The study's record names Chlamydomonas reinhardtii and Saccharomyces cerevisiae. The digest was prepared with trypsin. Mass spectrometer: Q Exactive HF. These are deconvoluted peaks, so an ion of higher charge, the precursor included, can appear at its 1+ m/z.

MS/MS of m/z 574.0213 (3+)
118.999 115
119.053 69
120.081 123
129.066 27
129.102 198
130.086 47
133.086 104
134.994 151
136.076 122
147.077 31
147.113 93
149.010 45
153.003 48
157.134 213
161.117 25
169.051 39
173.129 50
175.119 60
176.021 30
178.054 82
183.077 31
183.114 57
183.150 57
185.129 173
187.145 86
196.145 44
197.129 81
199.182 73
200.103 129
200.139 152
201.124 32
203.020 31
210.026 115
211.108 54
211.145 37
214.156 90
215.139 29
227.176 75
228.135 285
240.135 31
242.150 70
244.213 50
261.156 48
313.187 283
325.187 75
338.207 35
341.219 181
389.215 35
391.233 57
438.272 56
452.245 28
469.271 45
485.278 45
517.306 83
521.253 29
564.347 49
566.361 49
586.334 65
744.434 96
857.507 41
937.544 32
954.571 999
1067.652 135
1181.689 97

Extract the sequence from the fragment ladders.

Neutral precursor mass: 1719.042 Da, from m/z 574.0213 at charge 3+.

From a start of water plus a proton (19.018), the y ions read from the C-terminal end:
y1 147.113: +128.095 = K
y2 261.156: +114.043 = N
y3 389.215: +128.059 = Q
y4 517.306: +128.091 = K
y6 744.434: +227.128 = a gap, perhaps A + R, or L/I + N, or Q + V
y7 857.507: +113.073 = L/I
y8 954.571: +97.064 = P
y9 1067.652: +113.081 = L/I
y10 1181.689: +114.037 = N
Going from the last y ion to the whole peptide (MH+): 538.36 = an unresolved gap

Take a proton (1.007) as the start and read the b series from the N-terminus:
b2 185.129: +184.122 = a gap, perhaps A + L/I
b3 313.187: +128.058 = Q

b 313.187 plus y 1181.689 differs from the neutral mass plus two protons by 226.18 = maybe L/I + L/I

Combined: {184.122}Q{226.18}NLPL{227.128}KQNK. These steps give only the mass of each gap. Read L as L or I.

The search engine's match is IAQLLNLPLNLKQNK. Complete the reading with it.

IA accounts for the 184.122 gap (calc. 184.121).
LL accounts for the 226.18 gap (calc. 226.168).
NL accounts for the 227.128 gap (calc. 227.127).
The peptide's calculated mass is 1719.041 Da.

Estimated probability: 99%
Explained peaks:
147.113 y1
261.156 y2
389.215 y3
517.306 y4
744.434 y6
857.507 y7
954.571 y8
1067.652 y9
1181.689 y10
185.129 b2
313.187 b3
129.102 y1-H2O
130.086 y1-NH3
937.544 y8-NH3
469.271 y8-NH3++
157.134 a2
183.150 int LP-CO
199.182 int LL-CO
200.103 int AQ
200.139 int LN-CO
211.145 int LP
214.156 int QL-CO
227.176 int LL
228.135 int LN
242.150 int QL
325.187 int NLP
341.219 int LLN
438.272 int LNLP
566.361 int PLNLK